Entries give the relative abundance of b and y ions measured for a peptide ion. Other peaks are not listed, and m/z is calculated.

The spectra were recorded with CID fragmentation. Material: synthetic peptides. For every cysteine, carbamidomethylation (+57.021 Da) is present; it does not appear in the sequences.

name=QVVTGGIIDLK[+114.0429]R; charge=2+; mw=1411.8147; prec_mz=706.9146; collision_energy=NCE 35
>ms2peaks
228.134, 8 <b(2)+>
327.203, 14 <b(3)+>
417.257, 20 <y(2)+>
428.250, 11 <b(4)+>
436.272, 2 <y(6)++>
464.782, 3 <y(7)++>
485.272, 5 <b(5)+>
493.293, 9 <y(8)++>
530.341, 40 <y(3)+>
542.293, 11 <b(6)+>
543.817, 42 <y(9)++>
593.351, 40 <y(10)++>
619.859, 3 <b(11)++>
642.885, 14 <y(11)++>
645.368, 62 <y(4)+>
655.377, 29 <b(7)+>
758.452, 100 <y(5)+>
768.461, 14 <b(8)+>
871.536, 20 <y(6)+>
883.488, 15 <b(9)+>
928.557, 34 <y(7)+>
985.579, 52 <y(8)+>
996.572, 4 <b(10)+>
1086.627, 56 <y(9)+>
1185.695, 42 <y(10)+>
1238.710, 8 <b(11)+>
1284.763, 4 <y(11)+>
END

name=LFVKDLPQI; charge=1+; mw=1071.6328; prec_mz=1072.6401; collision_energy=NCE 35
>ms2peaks
357.213, 7 <y(3)+>
360.228, 2 <b(3)+>
470.297, 6 <y(4)+>
488.323, 2 <b(4)+>
585.324, 10 <y(5)+>
603.350, 13 <b(5)+>
713.419, 9 <y(6)+>
716.434, 100 <b(6)+>
812.488, 6 <y(7)+>
813.487, 5 <b(7)+>
941.545, 13 <b(8)+>
959.556, 4 <y(8)+>
END

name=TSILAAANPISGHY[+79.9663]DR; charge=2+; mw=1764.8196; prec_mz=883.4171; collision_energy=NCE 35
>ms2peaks
290.146, 1 <y(2)+>
302.171, 2 <b(3)+>
415.255, 2 <b(4)+>
486.292, 3 <b(5)+>
512.716, 3 <y(8)++>
533.176, 8 <y(3)+>
557.329, 6 <b(6)+>
569.737, 3 <y(9)++>
605.256, 2 <y(10)++>
628.366, 7 <b(7)+>
640.775, 7 <y(11)++>
670.234, 8 <y(4)+>
676.293, 16 <y(12)++>
727.256, 26 <y(5)+>
732.835, 22 <y(13)++>
738.848, 4 <b(14)++>
742.409, 8 <b(8)+>
789.377, 9 <y(14)++>
796.361, 4 <b(15)++>
814.288, 34 <y(6)+>
832.893, 1 <y(15)++>
839.462, 4 <b(9)+>
927.372, 11 <y(7)+>
952.546, 3 <b(10)+>
1024.425, 100 <y(8)+>
1039.578, 9 <b(11)+>
1138.468, 41 <y(9)+>
1209.505, 37 <y(10)+>
1233.659, 6 <b(13)+>
1280.542, 28 <y(11)+>
1351.579, 15 <y(12)+>
1464.663, 2 <y(13)+>
1476.688, 2 <b(14)+>
1591.715, 6 <b(15)+>
END

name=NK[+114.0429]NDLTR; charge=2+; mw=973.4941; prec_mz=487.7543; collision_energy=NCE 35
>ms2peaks
175.119, 13 <y(1)+>
252.642, 4 <y(4)++>
276.167, 19 <y(2)+>
350.175, 1 <b(5)++>
357.188, 50 <b(2)+>
389.251, 31 <y(3)+>
400.698, 2 <b(6)++>
430.733, 87 <y(6)++>
471.231, 28 <b(3)+>
504.278, 11 <y(4)+>
586.258, 14 <b(4)+>
618.321, 100 <y(5)+>
699.342, 5 <b(5)+>
800.390, 7 <b(6)+>
860.458, 5 <y(6)+>
END

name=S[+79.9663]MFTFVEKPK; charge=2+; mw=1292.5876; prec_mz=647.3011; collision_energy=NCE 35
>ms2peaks
244.166, 19 <y(2)+>
299.046, 5 <b(2)+>
300.689, 1 <y(5)++>
372.261, 54 <y(3)+>
374.224, 3 <y(6)++>
424.747, 8 <y(7)++>
446.115, 30 <b(3)+>
498.282, 83 <y(8)++>
501.303, 44 <y(4)+>
525.722, 7 <b(8)++>
547.162, 13 <b(4)+>
563.802, 72 <y(9)++>
574.248, 2 <b(9)++>
600.372, 72 <y(5)+>
694.231, 1 <b(5)+>
747.440, 53 <y(6)+>
793.299, 3 <b(6)+>
848.488, 100 <y(7)+>
922.342, 4 <b(7)+>
995.556, 16 <y(8)+>
1050.437, 7 <b(8)+>
1147.489, 4 <b(9)+>
END

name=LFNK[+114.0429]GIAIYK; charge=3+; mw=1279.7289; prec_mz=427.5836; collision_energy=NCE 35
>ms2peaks
147.113, 5 <y(1)+>
212.134, 1 <y(3)++>
247.652, 13 <y(4)++>
261.160, 10 <b(2)+>
304.194, 6 <y(5)++>
309.174, 10 <b(4)++>
310.176, 16 <y(2)+>
332.705, 2 <y(6)++>
337.685, 5 <b(5)++>
375.203, 4 <b(3)+>
394.227, 50 <b(6)++>
453.774, 4 <y(7)++>
486.287, 12 <b(8)++>
494.297, 100 <y(4)+>
510.795, 43 <y(8)++>
567.819, 4 <b(9)++>
584.330, 15 <y(9)++>
607.381, 8 <y(5)+>
617.341, 3 <b(4)+>
664.403, 12 <y(6)+>
674.362, 14 <b(5)+>
787.446, 6 <b(6)+>
858.483, 1 <b(7)+>
END